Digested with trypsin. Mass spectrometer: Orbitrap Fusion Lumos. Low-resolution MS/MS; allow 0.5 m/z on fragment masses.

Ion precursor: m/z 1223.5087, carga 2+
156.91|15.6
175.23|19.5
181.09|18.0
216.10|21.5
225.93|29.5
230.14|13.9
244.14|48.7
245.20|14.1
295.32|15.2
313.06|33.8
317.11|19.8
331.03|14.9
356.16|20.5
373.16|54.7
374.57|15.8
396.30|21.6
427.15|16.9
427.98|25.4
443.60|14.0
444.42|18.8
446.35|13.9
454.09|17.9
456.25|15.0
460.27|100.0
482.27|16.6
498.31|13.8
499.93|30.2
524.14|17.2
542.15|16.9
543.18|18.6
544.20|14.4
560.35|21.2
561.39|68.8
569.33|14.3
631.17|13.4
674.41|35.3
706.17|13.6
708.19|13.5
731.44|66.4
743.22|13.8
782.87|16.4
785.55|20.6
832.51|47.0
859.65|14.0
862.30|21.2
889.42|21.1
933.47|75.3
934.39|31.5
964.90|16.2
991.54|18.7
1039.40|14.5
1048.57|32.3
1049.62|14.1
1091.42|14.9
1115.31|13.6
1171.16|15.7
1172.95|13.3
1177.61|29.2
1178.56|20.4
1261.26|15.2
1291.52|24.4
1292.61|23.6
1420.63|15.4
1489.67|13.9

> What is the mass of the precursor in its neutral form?
Take the m/z, subtract 1.00728, multiply what remains by 2, and you get 2445.003 Da.

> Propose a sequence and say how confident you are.
NESNDAEVS(+79.97)ENEDTTGLTSPTR
Reliability: high, 99%

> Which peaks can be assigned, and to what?
y1 (175.23) | y3 (373.16) | y4 (460.27) | y5 (561.39) | y6 (674.41) | y7 (731.44) | y8 (832.51) | y9 (933.47) | y10 (1048.57) | y11 (1177.61) | y12 (1291.52) | y13 (1420.63) | b2 (244.14) | b3 (331.03) | b5 (560.35) | b6 (631.17) | y3-17 (356.16) | y14-98 (1489.67) | y16-98^2 (859.65) | b3-18 (313.06) | b4-18 (427.15) | b5-18 (542.15) | b5-17 (543.18) | b7-17 (743.22) | a2 (216.10) | y9+i (934.39) | y10+i (1049.62) | y11+i (1178.56) | y12+i (1292.61)

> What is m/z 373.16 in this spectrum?
The ion at m/z 373.16 is y3, corresponding to the last 3 residues (PTR), charge 1+.

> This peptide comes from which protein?
Ubiquitin carboxyl-terminal hydrolase 2 (UBP2, Q01476), residues 899 to 920.

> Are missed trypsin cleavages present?
None were missed.